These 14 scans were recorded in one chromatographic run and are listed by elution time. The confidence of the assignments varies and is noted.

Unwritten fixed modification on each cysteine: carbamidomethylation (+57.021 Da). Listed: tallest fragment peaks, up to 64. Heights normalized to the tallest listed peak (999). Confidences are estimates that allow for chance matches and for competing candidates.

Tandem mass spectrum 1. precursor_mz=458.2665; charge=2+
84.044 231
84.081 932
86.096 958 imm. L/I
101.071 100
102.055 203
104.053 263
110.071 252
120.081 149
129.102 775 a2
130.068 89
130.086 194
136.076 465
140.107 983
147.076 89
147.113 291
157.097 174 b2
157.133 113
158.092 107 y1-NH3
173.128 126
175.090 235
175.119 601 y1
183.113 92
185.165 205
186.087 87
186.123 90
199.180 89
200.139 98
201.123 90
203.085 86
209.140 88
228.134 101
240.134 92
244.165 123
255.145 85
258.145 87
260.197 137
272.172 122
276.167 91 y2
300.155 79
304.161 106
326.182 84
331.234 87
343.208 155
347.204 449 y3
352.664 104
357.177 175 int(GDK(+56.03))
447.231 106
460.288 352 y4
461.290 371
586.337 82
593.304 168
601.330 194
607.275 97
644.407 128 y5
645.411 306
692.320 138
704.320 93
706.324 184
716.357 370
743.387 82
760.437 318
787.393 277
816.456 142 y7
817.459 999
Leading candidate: VGDK(+56.03)IATR
How sure: 90%
Theoretical neutral mass: 914.5185 Da
Error: -0.1 ppm

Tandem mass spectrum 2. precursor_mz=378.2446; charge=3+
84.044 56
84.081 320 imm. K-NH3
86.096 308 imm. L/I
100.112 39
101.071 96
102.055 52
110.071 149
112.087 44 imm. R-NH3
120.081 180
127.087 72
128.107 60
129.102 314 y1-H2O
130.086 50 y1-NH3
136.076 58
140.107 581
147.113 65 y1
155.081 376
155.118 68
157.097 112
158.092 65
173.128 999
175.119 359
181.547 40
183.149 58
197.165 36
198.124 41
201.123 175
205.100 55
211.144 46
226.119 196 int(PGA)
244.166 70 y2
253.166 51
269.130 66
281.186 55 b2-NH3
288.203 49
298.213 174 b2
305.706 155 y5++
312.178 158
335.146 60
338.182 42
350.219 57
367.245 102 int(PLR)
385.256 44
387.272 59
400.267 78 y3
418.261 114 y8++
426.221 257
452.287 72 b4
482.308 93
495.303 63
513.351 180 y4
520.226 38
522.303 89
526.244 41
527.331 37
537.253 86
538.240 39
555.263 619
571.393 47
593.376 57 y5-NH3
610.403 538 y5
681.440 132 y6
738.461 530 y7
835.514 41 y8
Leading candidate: LK(+56.03)PGAPLRPK
How sure: 75%

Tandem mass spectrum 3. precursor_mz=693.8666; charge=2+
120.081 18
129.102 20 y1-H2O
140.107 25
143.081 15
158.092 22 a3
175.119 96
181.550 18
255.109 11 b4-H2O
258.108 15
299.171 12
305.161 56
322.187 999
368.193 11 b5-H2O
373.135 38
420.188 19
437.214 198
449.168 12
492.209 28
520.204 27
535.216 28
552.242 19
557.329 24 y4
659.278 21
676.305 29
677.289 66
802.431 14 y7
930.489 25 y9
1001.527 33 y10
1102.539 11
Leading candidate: GAGSIAGASASPK(+56.03)EK
How sure: 35%

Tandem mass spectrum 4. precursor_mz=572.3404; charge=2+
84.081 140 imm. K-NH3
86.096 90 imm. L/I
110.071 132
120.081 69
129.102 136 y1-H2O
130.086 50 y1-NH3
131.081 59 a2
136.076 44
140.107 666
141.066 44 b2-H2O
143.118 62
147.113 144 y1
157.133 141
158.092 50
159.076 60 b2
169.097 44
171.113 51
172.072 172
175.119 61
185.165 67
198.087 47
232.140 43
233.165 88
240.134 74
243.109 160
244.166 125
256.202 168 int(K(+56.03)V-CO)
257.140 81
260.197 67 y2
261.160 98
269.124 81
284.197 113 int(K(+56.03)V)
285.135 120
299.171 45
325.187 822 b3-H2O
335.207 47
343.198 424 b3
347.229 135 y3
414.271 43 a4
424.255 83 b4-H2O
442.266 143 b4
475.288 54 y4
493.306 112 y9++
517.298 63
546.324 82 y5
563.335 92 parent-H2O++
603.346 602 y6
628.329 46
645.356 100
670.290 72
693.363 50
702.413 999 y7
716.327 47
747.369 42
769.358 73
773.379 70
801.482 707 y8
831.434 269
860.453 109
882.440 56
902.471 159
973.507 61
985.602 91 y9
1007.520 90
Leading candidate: GTK(+56.03)VVGAQSLK
How sure: 90%
Theoretical neutral mass: 1142.6659 Da
Error: +0.3 ppm

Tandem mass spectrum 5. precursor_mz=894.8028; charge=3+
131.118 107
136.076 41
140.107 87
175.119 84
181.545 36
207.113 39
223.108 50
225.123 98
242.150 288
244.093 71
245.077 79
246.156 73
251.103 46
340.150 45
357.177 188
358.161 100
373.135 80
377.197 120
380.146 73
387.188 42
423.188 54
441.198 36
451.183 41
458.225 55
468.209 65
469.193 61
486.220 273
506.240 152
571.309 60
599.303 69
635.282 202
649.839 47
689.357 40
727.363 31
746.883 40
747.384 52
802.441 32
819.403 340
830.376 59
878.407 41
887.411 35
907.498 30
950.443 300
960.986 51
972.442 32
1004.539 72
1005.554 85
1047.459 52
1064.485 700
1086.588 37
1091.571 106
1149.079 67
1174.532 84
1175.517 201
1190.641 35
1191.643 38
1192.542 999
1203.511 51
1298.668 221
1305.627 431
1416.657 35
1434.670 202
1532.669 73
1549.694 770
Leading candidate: unknown

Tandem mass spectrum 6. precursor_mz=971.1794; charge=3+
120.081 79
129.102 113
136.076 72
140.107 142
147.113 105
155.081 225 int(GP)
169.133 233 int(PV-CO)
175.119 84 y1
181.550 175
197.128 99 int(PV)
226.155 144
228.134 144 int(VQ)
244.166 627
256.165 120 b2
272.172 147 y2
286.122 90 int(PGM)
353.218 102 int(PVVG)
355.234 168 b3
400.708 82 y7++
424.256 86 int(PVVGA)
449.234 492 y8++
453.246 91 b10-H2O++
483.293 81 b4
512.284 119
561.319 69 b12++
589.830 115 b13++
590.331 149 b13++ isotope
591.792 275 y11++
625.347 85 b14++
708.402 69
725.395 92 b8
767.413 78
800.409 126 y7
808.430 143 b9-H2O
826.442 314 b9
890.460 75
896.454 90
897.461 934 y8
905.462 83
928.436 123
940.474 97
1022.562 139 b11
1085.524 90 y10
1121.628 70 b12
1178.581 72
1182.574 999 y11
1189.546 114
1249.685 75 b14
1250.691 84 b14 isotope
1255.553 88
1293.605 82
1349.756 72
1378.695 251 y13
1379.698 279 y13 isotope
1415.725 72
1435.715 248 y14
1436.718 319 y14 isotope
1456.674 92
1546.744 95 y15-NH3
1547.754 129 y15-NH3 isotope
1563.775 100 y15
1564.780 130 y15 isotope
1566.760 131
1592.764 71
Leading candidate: K(+56.03)AVQGGGATPVVGAVQGPVPGMPPMTQAPR
How sure: 65%
Also possible: (+56.03)-KAVQGGGATPVVGAVQGPVPGMPPMTQAPR (prob. 15%)

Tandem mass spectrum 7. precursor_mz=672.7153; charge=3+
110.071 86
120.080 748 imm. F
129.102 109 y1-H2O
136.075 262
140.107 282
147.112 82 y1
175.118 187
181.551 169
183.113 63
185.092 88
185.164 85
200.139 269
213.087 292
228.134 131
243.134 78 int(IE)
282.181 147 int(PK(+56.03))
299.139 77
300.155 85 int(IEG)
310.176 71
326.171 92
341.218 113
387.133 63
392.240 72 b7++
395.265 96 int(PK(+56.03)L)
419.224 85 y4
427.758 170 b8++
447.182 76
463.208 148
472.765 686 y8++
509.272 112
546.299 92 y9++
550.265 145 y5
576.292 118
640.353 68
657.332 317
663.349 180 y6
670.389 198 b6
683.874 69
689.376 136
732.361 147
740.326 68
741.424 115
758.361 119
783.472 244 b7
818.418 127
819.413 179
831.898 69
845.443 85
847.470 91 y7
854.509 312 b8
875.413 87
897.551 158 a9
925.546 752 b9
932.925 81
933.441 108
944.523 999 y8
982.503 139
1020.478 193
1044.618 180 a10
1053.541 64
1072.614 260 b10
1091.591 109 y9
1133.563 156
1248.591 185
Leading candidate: TRIEGLLAAFPK(+56.03)LMNTGK
How sure: 90%
Theoretical neutral mass: 2015.1238 Da
Error: +0.2 ppm

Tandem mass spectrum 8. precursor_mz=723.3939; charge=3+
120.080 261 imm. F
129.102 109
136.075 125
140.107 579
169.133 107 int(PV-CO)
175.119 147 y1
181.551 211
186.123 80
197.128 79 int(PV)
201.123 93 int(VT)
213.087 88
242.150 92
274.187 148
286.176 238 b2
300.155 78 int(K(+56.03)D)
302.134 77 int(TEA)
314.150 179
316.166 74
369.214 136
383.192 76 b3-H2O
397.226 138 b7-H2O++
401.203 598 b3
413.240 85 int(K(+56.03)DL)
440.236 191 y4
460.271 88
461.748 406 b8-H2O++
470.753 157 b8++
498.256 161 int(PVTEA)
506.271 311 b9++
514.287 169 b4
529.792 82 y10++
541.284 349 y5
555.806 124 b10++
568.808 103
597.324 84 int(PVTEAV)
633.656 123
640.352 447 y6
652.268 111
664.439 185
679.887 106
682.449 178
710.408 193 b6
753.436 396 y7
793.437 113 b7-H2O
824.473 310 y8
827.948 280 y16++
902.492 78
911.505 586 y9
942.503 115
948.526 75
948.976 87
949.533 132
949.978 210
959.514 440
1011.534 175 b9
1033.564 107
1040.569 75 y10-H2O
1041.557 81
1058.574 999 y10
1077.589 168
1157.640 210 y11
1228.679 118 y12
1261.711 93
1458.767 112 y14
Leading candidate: TK(+56.03)DLPVTEAVFSALVTGHAR
How sure: 70%

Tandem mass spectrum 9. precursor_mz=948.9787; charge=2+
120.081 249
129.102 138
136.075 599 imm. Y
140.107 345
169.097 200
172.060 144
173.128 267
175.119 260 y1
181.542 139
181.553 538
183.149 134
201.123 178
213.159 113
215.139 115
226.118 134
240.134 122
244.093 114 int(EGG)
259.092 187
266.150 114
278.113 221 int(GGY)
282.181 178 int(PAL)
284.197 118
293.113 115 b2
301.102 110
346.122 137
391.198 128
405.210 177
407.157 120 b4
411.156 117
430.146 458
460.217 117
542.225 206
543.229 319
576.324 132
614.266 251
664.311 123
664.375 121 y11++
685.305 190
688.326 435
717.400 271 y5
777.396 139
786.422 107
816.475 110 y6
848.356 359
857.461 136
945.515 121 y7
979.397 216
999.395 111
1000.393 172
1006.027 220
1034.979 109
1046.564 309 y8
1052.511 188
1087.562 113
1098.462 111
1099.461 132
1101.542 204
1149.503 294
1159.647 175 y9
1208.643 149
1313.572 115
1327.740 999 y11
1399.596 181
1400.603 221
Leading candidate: YEGGYPALTEVMNK(+56.03)LR
How sure: 85%
Theoretical neutral mass: 1895.9451 Da
Error: -1.2 ppm

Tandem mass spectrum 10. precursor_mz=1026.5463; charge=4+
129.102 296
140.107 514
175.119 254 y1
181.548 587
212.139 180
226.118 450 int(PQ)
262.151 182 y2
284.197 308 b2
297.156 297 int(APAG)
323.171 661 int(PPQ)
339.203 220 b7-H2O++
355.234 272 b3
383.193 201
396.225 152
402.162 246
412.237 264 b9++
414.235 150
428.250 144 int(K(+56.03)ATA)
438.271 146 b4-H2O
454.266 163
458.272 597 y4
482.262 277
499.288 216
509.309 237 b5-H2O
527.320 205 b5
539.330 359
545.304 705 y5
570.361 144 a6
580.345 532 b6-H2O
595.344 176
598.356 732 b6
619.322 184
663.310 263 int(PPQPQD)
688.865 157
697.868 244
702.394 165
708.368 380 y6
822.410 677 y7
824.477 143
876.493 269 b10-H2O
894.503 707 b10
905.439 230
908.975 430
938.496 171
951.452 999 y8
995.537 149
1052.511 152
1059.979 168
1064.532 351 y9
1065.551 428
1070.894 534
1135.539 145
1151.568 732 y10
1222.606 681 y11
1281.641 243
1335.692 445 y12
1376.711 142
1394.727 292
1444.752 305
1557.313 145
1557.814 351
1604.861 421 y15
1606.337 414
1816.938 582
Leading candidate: VK(+56.03)ATAAPAGAPPQPQDLEFTKLPNGLVIASLENYSPVSR
How sure: 40%

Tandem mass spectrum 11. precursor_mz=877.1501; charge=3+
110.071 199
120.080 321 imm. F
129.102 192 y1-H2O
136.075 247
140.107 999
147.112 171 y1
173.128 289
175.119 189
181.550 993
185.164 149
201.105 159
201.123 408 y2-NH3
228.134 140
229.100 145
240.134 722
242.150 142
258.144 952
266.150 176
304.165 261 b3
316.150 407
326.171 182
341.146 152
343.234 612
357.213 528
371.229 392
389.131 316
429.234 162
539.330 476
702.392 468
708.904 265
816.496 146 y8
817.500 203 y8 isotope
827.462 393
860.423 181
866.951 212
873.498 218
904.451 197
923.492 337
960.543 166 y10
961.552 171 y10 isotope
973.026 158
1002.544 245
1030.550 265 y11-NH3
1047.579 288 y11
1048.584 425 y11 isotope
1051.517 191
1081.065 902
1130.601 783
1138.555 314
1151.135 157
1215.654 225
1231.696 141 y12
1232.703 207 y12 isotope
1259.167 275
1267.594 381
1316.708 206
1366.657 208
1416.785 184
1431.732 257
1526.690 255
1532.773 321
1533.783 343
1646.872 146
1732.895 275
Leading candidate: VFGAPEVLENLEVK(+56.03)SGSPAVLAFAK selected as M+1
How sure: 40%

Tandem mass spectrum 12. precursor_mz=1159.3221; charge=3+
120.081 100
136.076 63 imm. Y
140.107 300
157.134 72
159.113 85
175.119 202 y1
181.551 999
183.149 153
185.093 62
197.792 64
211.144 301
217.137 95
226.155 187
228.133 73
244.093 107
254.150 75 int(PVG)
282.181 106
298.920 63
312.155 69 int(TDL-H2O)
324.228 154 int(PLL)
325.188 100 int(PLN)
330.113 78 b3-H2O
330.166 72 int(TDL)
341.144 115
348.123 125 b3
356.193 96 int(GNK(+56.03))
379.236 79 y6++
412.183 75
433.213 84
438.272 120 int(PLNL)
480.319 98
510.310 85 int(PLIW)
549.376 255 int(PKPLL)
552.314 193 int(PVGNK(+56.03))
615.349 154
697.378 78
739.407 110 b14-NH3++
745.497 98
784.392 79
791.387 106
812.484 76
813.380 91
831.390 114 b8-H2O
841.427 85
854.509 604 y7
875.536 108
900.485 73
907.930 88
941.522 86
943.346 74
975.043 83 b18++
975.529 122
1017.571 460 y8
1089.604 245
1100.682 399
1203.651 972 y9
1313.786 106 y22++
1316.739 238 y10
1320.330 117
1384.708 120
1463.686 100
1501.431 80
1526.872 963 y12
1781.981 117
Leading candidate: MTDLTSSIPKPLLPVGNK(+56.03)PLIWYPLNLLER selected as M+1
How sure: 35%

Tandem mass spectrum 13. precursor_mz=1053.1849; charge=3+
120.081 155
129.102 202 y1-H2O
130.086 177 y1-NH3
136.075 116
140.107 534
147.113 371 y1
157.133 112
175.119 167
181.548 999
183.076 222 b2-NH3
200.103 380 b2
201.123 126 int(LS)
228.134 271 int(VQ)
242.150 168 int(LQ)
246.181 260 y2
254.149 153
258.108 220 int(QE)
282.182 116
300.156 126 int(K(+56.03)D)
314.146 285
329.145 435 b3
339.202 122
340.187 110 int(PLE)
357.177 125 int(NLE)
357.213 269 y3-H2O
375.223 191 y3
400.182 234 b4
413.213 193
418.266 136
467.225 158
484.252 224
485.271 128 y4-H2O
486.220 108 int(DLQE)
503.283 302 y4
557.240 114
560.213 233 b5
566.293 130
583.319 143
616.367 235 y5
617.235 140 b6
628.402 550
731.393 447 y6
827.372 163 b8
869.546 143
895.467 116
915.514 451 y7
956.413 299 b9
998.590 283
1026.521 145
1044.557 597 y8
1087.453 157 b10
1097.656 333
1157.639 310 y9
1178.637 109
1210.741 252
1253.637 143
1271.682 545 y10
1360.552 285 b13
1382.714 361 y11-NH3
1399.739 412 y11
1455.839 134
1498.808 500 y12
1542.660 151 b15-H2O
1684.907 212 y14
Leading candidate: AQEACGPLEMDSALSVVQNLEK(+56.03)DLQEVK
How sure: 90%
Theoretical neutral mass: 3156.5319 Da
Error: +0.3 ppm

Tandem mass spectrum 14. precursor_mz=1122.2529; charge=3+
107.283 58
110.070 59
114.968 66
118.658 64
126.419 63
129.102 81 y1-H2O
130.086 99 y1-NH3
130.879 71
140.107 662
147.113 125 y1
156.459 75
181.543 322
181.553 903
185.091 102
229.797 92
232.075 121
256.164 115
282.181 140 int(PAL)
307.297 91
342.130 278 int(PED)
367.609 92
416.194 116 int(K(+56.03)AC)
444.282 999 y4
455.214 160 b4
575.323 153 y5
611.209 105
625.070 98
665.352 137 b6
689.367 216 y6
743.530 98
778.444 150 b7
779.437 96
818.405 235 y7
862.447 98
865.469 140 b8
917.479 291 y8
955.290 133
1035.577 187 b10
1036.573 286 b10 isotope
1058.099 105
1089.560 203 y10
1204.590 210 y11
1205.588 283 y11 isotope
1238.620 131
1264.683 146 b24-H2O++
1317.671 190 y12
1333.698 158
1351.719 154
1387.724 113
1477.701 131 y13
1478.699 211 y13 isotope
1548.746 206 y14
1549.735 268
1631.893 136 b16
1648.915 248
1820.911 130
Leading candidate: LPEDPLLSGLLDSPALK(+56.03)ACLDTAVENMPSLK selected as M+1
How sure: 90%
Theoretical neutral mass: 3362.7353 Da

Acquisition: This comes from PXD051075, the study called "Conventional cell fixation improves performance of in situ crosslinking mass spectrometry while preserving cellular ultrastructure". The study covers Escherichia coli and Homo sapiens. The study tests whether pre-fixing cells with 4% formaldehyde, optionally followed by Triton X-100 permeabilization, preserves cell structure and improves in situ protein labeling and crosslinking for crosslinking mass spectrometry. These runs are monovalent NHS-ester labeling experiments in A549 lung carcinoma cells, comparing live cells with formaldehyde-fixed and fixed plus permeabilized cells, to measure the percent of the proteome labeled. Sample details: strain: A549; material: cells; treatment: 4% formaldehyde fixation; dose: 1 mM labeling reagent; time: 30 min labeling; medium: Ham's F-12K with 10% FBS. Proteolytic enzyme: trypsin. The instrument was Orbitrap Eclipse, and the fragmentation method was HCD.